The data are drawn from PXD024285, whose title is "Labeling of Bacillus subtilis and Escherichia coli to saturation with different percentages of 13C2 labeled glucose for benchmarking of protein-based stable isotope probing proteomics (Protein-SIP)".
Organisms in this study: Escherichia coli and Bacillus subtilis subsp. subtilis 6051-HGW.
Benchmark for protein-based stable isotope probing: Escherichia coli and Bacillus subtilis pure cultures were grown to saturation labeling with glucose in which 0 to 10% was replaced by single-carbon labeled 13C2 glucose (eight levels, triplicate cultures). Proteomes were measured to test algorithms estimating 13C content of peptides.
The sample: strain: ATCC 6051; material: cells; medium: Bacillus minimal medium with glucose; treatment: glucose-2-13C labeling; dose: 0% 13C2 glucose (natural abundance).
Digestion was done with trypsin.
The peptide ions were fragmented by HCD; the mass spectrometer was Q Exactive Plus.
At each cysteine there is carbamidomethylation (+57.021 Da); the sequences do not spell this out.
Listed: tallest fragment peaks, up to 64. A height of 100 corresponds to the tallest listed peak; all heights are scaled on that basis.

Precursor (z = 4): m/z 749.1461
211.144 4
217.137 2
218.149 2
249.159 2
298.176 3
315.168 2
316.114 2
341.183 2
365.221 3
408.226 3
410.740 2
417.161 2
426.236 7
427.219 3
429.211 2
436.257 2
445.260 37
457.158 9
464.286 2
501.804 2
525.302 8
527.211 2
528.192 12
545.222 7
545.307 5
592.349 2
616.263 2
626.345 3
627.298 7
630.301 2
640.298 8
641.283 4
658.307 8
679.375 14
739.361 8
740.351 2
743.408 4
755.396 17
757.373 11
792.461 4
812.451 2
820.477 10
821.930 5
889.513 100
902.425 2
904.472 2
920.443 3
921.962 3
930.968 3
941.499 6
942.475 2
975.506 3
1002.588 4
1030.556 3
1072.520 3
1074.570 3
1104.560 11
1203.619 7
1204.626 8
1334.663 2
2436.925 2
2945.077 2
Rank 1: QTEDAIVYSVKPLTDAEMLPLSQVFAK
How sure: very strong
Modified residues: none
Chemical formula: C135H217N31O43S
Calculated mass: 2992.5467 Da
Precursor error: +2.9 ppm
Cleavages seen: 13 of 26
Protein: ATP synthase subunit delta (atpH, P37811)
Observed mass: 2992.555 Da
Order taken from the database: Q1-A5, S9-E17, A26-K27
Assigned peaks:
internal PL 211.144
y2 218.149
internal PLS 298.176
internal SQV 315.168
internal EDA 316.114
y3 365.221
internal TEDA 417.161
internal PLSQ 426.236
internal PLTD 427.219
y8-18^2+ 436.257
y8^2+ 445.260
b4-17 457.158
y4 464.286
y9^2+ 501.804
internal PLSQV 525.302
b5-18 527.211
b5-17 528.192
b5 545.222
y5 592.349
internal PLTDAE 627.298
b6-18 640.298
b6-17 641.283
b6 658.307
y6 679.375
b7-18 739.361
b7-17 740.351
b7 757.373
y7 792.461
b15-18^2+ 821.930
y8 889.513
b8-18 902.425
b8 920.443
b17-18^2+ 921.962
b17^2+ 930.968
y9 1002.588